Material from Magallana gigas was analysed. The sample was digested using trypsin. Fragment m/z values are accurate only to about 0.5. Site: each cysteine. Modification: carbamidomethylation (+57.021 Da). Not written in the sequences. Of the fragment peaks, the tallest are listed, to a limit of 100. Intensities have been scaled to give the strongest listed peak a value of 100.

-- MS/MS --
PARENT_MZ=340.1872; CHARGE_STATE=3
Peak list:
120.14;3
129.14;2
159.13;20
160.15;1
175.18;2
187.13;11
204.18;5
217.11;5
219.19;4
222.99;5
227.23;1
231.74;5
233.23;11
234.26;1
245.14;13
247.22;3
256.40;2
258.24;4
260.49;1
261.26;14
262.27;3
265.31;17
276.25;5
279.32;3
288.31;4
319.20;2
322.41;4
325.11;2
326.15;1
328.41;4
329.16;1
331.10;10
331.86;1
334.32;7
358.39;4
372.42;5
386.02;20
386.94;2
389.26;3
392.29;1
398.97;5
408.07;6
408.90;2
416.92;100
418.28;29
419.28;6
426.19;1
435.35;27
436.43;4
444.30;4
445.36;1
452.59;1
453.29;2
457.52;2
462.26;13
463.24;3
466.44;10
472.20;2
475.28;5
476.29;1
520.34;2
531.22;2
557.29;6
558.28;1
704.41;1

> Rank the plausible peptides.
SVKELWEK - 85%; or SVKELDAEK - 5%
Another sequence also explains some of the peaks.

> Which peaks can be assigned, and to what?
y1-H2O 129.14, immonium W 159.13, b2 187.13, y2-H2O 258.24, y2 276.25, y4++ 288.31, b6++ 372.42, y6++ 416.92, y3 462.26, y3 13C 463.24, y7++ 466.44

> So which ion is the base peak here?
Peak at m/z 416.92, assigned y6++: the last 6 residues (KELWEK), charge 2+.

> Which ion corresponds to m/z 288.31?
The ion y4++ accounts for m/z 288.31: the last 4 residues (LWEK), charge 2+.

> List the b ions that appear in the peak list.
b2 and b6.

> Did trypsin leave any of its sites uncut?
Yes, 1; the enzyme did not cut after K3.